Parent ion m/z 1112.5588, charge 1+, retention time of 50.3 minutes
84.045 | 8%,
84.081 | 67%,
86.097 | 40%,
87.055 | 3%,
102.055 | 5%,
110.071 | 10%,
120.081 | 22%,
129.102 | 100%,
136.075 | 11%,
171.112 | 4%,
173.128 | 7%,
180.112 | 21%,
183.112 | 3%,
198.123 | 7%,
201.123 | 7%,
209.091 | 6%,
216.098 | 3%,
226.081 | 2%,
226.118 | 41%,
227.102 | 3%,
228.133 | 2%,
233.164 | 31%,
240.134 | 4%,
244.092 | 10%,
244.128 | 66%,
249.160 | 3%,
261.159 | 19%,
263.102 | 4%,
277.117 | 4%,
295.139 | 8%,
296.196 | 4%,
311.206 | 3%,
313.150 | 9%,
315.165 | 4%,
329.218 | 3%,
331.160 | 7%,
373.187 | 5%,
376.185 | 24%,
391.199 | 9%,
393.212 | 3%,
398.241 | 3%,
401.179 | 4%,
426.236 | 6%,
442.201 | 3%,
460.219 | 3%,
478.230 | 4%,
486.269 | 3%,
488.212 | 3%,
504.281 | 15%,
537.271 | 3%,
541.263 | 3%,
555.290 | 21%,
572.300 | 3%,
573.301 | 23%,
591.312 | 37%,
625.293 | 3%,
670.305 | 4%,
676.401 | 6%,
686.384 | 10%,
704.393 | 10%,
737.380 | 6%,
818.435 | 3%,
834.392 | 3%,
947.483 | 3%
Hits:
* LFDKSINEF - 99%
Modifications: none | Molecular formula: C52H77N11O16 | Monoisotopic mass: 1111.5550 Da | Explained intensity: 49% | Backbone bonds with an ion: 7 of 8 | Taxon: Homo sapiens | Observed mass: 1111.552 Da | Stretches of unproven order: L1-F2
Peak labels: 84.05: imm(E-18); 84.08: imm(K-17); 86.10: imm(L/I); 87.06: imm(N); 102.06: imm(E); 120.08: imm(F); 233.16: a2; 261.16: b2; 277.12: y2-18; 311.21: KSI-18 internal; 313.15: DKS-18 internal; 315.17: SIN internal; 329.22: KSI internal; 331.16: DKS internal; 376.19: b3; 391.20: FDK internal; 478.23: FDKS internal; 486.27: b4-18; 504.28: b4; 573.30: b5-18; 591.31: b5; 676.40: a6; 686.38: b6-18; 704.39: b6; 737.38: y6; 818.44: b7; 834.39: y7-18; 947.48: b8

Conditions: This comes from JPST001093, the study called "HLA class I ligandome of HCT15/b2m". The sample was sourced from Homo sapiens. These peptides were analyzed without prior protease digestion. Spectra were acquired on Q Exactive.